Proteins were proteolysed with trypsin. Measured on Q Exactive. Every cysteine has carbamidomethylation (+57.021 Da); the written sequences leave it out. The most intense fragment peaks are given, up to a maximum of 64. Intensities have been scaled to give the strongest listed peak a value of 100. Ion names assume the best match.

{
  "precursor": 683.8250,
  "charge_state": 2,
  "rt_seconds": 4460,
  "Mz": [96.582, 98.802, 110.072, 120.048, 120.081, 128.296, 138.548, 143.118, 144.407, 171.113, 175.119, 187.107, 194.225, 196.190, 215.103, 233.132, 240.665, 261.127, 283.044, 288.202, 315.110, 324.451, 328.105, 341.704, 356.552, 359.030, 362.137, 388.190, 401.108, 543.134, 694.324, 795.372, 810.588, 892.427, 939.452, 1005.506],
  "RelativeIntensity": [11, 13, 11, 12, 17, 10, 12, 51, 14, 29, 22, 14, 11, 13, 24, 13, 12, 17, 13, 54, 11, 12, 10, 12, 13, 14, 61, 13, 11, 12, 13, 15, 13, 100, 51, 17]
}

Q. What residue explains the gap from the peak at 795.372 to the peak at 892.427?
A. They sit 97.055 apart, and that matches proline (P) (residue mass 97.053).

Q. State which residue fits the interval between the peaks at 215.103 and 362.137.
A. Gap 147.034: methionine (M) with oxidation, residue mass 147.035.

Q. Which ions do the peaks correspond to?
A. 892.43 = y8, 362.14 = b3, 215.10 = b2, 175.12 = y1, 1005.51 = y9, 120.08 = imm(F), 795.37 = y7, 187.11 = a2, 694.32 = y6

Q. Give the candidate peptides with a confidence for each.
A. DVM[Oxidation]LPTGSFNNR
Assignment confidence: 99%

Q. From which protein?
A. 2,4-dienoyl-CoA reductase [(3E)-enoyl-CoA-producing], mitochondrial (DECR1, A0A671UXB6), residues 42 to 53.

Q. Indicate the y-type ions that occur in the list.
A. y1, y6, y7, y8 and y9.